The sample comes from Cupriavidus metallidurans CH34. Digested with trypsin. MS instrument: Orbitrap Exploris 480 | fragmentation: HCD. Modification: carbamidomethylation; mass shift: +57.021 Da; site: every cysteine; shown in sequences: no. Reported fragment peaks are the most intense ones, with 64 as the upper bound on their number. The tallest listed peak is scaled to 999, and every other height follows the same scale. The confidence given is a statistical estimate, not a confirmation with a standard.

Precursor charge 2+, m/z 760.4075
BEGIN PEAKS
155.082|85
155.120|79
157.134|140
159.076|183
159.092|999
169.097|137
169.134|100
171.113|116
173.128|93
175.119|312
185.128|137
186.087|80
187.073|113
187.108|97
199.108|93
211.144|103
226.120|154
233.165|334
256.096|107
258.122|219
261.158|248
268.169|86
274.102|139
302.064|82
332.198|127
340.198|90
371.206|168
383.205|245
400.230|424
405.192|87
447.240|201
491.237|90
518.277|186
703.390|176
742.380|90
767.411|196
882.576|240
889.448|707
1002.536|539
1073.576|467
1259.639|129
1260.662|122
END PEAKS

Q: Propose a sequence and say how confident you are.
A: FLWALEGGFVPAGR
How sure: 0.99

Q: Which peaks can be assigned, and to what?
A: 175.12: y1, 400.23: y4, 703.39: y7, 889.45: y9, 1002.54: y10, 1073.58: y11, 1259.64: y12, 261.16: b2, 447.24: b3, 518.28: b4, 383.21: y4-NH3, 233.17: a2, 157.13: AL-CO internal, 159.08: EG-CO internal, 169.10: PA internal, 185.13: AL internal, 187.07: EG internal, 226.12: PAG internal, 258.12: WA internal, 371.21: LWA internal, 159.09: immonium W

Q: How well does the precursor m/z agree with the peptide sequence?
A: The calculated m/z is 760.4064, so the error is +1.4 ppm.